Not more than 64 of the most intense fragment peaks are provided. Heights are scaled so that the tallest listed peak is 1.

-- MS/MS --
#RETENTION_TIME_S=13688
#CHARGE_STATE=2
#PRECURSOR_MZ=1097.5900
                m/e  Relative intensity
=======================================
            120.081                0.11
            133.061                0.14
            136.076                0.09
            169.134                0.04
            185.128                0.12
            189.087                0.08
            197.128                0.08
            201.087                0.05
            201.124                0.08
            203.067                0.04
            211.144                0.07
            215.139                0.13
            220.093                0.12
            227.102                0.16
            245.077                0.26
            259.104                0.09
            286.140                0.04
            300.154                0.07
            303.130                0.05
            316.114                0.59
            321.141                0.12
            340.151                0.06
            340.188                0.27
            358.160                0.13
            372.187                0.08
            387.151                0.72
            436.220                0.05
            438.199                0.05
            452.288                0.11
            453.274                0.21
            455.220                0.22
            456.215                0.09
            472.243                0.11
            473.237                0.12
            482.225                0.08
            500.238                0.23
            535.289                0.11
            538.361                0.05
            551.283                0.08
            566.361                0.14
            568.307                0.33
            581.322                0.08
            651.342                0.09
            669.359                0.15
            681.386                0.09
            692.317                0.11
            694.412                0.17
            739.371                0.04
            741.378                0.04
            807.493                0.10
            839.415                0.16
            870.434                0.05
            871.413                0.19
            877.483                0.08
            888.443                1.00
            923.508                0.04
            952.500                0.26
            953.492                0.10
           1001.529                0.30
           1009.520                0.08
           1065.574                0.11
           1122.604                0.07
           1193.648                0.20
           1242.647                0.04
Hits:
#1 DEAALPELLLGALPVGSNLTSN, probability 0.99
Modifications: none
Elemental formula: C96H160N24O34
Calculated monoisotopic mass: 2193.1529 Da
Precursor error: +5.7 ppm
Explained intensity: 71%
Organism: Homo sapiens
Order not shown by the fragments: D1-E2, P6-L8, P14-V15, G16-L19
Assigned peaks:
  133.06 y1
  169.13 int PV-CO
  185.13 int AL
  189.09 int TS
  197.13 int PV
  201.09 int EA
  203.07 y2-NH3
  211.14 int LP
  215.14 int LT
  220.09 y2
  227.10 int PE
  245.08 b2
  259.10 int GSN
  303.13 y3-H2O
  316.11 b3
  321.14 y3
  340.19 int LPE
  372.19 int GSNL
  387.15 b4
  453.27 int LPEL
  472.24 a5
  482.23 b5-H2O
  500.24 b5
  568.31 int PVGSNL
  692.32 y7
  839.42 b8
  870.43 y9-H2O
  871.41 y9-NH3
  888.44 y9
  952.50 b9
  1001.53 y10
  1065.57 b10
  1122.60 b11
  1193.65 b12

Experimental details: The sample was obtained from Homo sapiens. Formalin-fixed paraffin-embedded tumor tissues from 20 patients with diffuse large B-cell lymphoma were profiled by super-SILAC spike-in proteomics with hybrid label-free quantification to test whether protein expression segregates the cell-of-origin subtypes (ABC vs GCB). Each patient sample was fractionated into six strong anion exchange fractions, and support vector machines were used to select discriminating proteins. Recorded for this sample: material: formalin-fixed paraffin-embedded tumor tissue; clinical group: diffuse large B-cell lymphoma; mixed: patient tumor and super-SILAC cell line standard; extract: tryptic peptides, strong anion exchange fractionation. Fragmented by HCD.